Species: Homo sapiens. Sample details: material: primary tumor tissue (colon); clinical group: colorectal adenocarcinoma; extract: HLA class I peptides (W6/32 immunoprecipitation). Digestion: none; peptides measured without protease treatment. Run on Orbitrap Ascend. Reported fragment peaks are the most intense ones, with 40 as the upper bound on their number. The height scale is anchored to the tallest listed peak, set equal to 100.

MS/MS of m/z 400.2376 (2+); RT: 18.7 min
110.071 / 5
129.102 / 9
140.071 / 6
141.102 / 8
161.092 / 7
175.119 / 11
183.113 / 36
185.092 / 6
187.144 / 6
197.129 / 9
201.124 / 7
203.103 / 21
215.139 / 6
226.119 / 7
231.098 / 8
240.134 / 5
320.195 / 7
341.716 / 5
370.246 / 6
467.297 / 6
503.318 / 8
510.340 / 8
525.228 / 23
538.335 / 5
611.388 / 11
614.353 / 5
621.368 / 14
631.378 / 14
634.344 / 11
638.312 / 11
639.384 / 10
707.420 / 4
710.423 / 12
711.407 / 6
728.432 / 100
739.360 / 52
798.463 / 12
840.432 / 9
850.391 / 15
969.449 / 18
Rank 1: APQKITAA
Assignment confidence: almost certain
PTMs: none
Formula: C35H62N10O11
Theoretical neutral mass: 798.4600 Da
Error: +0.9 ppm
Explained intensity: 43%
Bonds covered: 6 of 7
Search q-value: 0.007
From protein: Integrin alpha-X (ITGAX, P20702)
Protein positions: 53-60
Species: Homo sapiens
Order taken from the database: K4-I5
Labelled peaks: [(141.102, "a2"), (161.092, "y2"), (320.195, "b6²⁺"), (370.246, "int QKI"), (467.297, "int PQKI"), (503.318, "y5"), (510.340, "a5"), (538.335, "b5"), (611.388, "a6"), (614.353, "y6-NH3"), (621.368, "b6-H2O"), (631.378, "y6"), (639.384, "b6"), (710.423, "b7"), (711.407, "y7-NH3"), (728.432, "y7")]